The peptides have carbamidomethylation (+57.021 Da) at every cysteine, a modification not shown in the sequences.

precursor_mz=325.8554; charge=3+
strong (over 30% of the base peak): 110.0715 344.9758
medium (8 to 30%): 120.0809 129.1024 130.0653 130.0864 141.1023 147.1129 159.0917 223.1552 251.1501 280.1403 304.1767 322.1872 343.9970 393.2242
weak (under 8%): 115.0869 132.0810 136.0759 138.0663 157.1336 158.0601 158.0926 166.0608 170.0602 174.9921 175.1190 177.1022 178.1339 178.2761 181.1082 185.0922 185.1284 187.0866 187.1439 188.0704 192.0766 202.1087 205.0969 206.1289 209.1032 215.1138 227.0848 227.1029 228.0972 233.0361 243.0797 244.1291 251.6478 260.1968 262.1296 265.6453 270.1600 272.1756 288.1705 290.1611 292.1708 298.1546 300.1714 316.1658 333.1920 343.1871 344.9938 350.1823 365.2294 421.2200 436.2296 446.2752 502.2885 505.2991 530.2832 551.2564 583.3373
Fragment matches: 110.0715 immonium H, 129.1024 y1-H2O, 130.0864 y1-NH3, 147.1129 y1, 157.1336 internal LA-CO, 159.0917 immonium W, 181.1082 internal AH-CO, 185.1284 internal LA, 209.1032 internal AH, 223.1552 a2, 251.1501 b2, 265.6453 b5^2+, 272.1756 internal LW-CO, 280.1403 internal AAH, 292.1708 y4^2+, 300.1714 internal LW, 304.1767 b3-H2O, 316.1658 y2-NH3, 322.1872 b3, 333.1920 y2, 365.2294 a4, 393.2242 b4, 446.2752 y3, 502.2885 a5, 530.2832 b5, 583.3373 y4
Likeliest peptide: HLAAHLWK (confidence 99%)
Monoisotopic mass: 974.5450 Da
Intensity explained: 66%
Bonds covered: 6 of 7
Species: Mus musculus
Order taken from the database: H1-L2

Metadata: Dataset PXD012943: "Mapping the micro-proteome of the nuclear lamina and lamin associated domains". Sample from Mus musculus. Nuclei isolated, lysed in urea, trypsin digested, biotinylated peptides enriched with anti-biotin antibody (BioSITe), C18 desalted; nanoLC-MS/MS on Orbitrap Fusion Lumos, 95 min gradient, HCD. Cleaved with trypsin. The fragments were produced by HCD.